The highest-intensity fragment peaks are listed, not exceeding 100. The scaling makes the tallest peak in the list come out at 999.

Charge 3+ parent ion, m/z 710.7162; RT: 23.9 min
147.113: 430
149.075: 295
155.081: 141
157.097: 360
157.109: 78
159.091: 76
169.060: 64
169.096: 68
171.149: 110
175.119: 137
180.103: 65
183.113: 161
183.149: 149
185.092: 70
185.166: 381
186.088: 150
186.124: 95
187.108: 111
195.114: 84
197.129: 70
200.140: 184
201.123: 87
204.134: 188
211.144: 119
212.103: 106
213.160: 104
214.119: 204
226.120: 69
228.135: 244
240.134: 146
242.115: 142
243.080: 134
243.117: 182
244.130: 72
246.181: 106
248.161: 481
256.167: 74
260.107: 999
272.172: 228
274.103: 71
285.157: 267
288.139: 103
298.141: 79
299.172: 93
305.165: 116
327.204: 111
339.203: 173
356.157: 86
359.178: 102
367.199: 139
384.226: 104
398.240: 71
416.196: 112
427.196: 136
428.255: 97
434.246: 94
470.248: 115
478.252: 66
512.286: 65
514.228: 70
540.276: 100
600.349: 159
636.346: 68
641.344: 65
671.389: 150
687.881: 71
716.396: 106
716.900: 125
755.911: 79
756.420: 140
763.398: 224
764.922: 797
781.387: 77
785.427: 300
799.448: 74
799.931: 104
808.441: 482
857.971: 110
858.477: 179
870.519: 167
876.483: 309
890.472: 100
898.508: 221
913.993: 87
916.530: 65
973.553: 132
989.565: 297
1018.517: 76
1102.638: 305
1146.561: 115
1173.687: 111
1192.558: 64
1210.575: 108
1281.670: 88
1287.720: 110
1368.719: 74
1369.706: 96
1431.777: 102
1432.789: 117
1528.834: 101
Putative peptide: GVMQVSPGSNALIIRETETK
How sure: almost certain, 99%
Modified residues: none
Elemental formula: C90H156N26O31S
Calculated mass: 2129.1151 Da
Mass error: +5.5 ppm
Intensity explained: 40%
Bonds covered: 16 of 19
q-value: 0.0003
Protein match: Putative Type IV pili biogenesis protein PilQ (NITMOv2_1246, A0A0K2G9X9)
Protein positions: 358-377
Organism: Nitrospira moscoviensis
Measured neutral mass: 2129.127 Da
Peak assignments:
- y1, 147.113
- b2, 157.097
- y3-18(2+), 180.103
- SPG internal, 242.115
- y2, 248.161
- b3, 288.139
- NAL internal, 299.172
- PGSN internal, 356.157
- VMQ internal, 359.178
- b4, 416.196
- PGSNA internal, 427.196
- y4, 478.252
- PGSNAL internal, 540.276
- y12(2+), 687.881
- y13(2+), 716.396
- y13(2+) iso1, 716.900
- y14-18(2+), 755.911
- y14-18(2+) iso1, 756.420
- y6, 763.398
- y14(2+), 764.922
- y15-17(2+), 799.931
- y15(2+), 808.441
- y16(2+), 857.971
- y7-18, 858.477
- y7, 876.483
- y8, 989.565
- y9, 1102.638
- y10, 1173.687
- y11, 1287.720
- y13, 1431.777
- y13 iso1, 1432.789
- y14, 1528.834

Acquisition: Sample: Nitrospira moscoviensis. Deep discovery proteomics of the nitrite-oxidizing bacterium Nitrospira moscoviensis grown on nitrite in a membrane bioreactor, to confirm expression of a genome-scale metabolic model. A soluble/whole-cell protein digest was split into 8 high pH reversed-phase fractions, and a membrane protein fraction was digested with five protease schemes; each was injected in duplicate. Digested with trypsin. What were the spectra measured on? Q Exactive.